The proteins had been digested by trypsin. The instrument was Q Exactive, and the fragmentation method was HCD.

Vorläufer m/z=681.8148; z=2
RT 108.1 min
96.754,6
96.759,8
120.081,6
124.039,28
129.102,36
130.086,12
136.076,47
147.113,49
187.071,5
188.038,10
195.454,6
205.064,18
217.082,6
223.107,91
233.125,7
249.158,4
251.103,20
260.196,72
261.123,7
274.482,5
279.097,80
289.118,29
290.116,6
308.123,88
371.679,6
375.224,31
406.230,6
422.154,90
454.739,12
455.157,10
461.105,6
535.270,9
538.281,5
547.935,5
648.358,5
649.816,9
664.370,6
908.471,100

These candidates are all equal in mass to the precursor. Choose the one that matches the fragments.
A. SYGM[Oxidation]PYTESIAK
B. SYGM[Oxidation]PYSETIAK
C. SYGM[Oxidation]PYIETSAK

C, which is SYGM[Oxidation]PYIETSAK. Per candidate, the matched b and y ions number 7 for A, 7 for B and 9 for C.

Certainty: very high, 99%
Fragment matches:
147.113  y1
406.230  y4
535.270  y5
648.358  y6
908.471  y8
454.739  y8++
251.103  b2
308.123  b3
455.157  b4
129.102  y1-H2O
130.086  y1-NH3
290.116  b3-H2O
223.107  a2
649.816  precursor-CH4SO++
205.064  internal GM[Oxidation]
261.123  internal PY
136.076  immonium Y